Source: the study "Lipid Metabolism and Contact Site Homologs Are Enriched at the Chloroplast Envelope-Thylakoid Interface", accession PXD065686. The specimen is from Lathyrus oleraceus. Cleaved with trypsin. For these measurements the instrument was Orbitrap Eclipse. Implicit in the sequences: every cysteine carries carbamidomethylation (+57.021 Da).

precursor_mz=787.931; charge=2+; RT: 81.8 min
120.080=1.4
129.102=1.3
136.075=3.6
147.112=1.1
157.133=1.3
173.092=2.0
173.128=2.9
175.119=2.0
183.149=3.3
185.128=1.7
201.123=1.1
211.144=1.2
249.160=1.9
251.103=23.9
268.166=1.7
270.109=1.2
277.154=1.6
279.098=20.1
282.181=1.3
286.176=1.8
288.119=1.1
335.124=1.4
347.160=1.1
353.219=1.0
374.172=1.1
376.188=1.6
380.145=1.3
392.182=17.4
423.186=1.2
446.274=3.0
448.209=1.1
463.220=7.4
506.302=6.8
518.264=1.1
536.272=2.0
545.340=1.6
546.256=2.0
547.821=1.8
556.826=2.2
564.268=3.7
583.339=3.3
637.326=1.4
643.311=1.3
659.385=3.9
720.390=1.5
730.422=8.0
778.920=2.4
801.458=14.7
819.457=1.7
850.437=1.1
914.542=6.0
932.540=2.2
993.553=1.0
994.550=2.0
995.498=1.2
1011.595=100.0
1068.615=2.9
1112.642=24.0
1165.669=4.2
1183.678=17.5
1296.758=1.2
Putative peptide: DYLATPIAANVSLAR
Assignment confidence: almost certain, 99%
Mods: none; Molecular formula: C70H115N19O22; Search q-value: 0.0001; Species: Pisum sativum; Measured neutral mass: 1573.847 Da; Order not fixed by the main ion series: D1-Y2, S12-A14
Fragment matches: 175.119: y1 +R; 446.274: y4 +SLA; 545.340: y5 +V; 659.385: y6 +N; 730.422: y7 +A; 801.458: y8 +A; 914.542: y9 +I; 1011.595: y10 +P; 506.302: y10 2+; 1112.642: y11 +T; 556.826: y11 2+; 1183.678: y12 +A; 1296.758: y13 +L; 279.098: b2 +DY; 392.182: b3 +L; 463.220: b4 +A; 564.268: b5 +T; 547.821: y11-H2O 2+; 1165.669: y12-H2O; 583.339: y12-H2O 2+; 374.172: b3-H2O; 546.256: b5-H2O; 643.311: b6-H2O; 251.103: a2; 536.272: a5; 778.920: prec-H2O 2+; 157.133: internal-LA-CO; 173.092: internal-AT; 173.128: internal-SL-CO; 183.149: internal-PI-CO; 185.128: internal-LA; 201.123: internal-SL; 211.144: internal-PI; 249.160: internal-YL-CO; 268.166: internal-LAT-H2O; 277.154: internal-YL; 282.181: internal-PIA; 286.176: internal-LAT; 353.219: internal-PIAA; 136.075: imm. Y